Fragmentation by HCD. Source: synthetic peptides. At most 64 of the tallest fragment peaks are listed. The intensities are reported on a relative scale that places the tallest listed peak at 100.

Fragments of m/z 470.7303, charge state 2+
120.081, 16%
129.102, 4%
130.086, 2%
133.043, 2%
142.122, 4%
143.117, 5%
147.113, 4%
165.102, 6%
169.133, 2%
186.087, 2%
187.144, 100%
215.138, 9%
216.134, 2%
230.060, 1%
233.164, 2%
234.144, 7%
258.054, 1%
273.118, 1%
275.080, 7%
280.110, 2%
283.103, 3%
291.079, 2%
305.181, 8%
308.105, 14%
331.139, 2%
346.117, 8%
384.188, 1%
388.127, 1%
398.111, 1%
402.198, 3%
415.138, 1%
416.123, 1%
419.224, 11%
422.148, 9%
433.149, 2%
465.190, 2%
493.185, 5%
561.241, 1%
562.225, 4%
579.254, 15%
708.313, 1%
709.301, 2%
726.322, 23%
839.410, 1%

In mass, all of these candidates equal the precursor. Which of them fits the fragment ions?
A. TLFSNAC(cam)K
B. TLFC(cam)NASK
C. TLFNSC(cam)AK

B, that is, TLFC(cam)NASK.

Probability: 99%
Peak assignments: y1 147.113, y2 234.144, y3 305.181, y4 419.224, y5 579.254, y6 726.322, y7 839.410, b2 215.138, y1-18 129.102, y1-17 130.086, y2-18 216.134, y4-17 402.198, y5-18 561.241, y5-17 562.225, y6-18 708.313, y6-17 709.301, a2 187.144, int NA 186.087, int NAS 273.118, int C(cam)N 275.080, int FC(cam)-28 280.110, int FC(cam) 308.105, int C(cam)NA 346.117, int FC(cam)N 422.148, int C(cam)NAS 433.149, int FC(cam)NA 493.185, imm F 120.081, imm C(cam) 133.043